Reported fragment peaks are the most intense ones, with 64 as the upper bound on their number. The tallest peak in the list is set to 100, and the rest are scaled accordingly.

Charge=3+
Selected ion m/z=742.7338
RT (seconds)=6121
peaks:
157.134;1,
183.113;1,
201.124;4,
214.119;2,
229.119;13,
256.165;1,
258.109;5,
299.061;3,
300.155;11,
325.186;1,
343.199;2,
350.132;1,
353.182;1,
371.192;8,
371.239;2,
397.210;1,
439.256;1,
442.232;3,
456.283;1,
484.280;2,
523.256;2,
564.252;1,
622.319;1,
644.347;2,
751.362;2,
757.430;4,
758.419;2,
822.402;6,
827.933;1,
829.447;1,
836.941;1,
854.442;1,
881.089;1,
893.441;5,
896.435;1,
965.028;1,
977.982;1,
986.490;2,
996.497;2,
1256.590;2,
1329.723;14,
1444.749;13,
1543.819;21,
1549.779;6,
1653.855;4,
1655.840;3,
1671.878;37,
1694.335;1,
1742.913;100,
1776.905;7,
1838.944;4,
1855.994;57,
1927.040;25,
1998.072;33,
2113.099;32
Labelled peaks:
644.347	y6
757.430	y7 +L
1329.723	y12
1444.749	y13 +D
1543.819	y14 +V
1671.878	y15 +Q
1742.913	y16 +A
1855.994	y17 +L
1927.040	y18 +A
1998.072	y19 +A
2113.099	y20 +D
229.119	b2 +ID
300.155	b3 +A
371.192	b4 +A
484.280	b5 +L
854.442	y8-H2O
1653.855	y15-H2O
827.933	y15-NH3++
353.182	b4-H2O
201.124	a2
343.199	a4
456.283	a5
256.165	int. AAL
258.109	int. DAA
371.239	int. TLR
Best match: IDAALAQVDTLRSDLGAVQNR
How sure: 0.99
PTMs: none; Chemical formula: C93H160N30O33; Theoretical neutral mass: 2225.1764 Da; Precursor error: +1.4 ppm; Intensity explained: 86%; Bond coverage: 11 of 20; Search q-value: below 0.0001; Measured neutral mass: 2225.180 Da
Apparently also in the isolation window: VETDFAAEVAAM[Oxidation]SK [z=2] - y5 523.256, y6 622.319, y7 751.362, y8 822.402, y9 893.441, y12 1256.590

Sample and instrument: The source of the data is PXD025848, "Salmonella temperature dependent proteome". Biological source: Salmonella enterica subsp. enterica serovar Typhimurium str. 14028S. Sample conditions: strain: 14028s (NCTC 12023); genotype: wild type; material: whole cell lysate; treatment: growth temperature 20 °C; medium: LB medium. The proteins underwent trypsin digestion. Instrument = Q Exactive.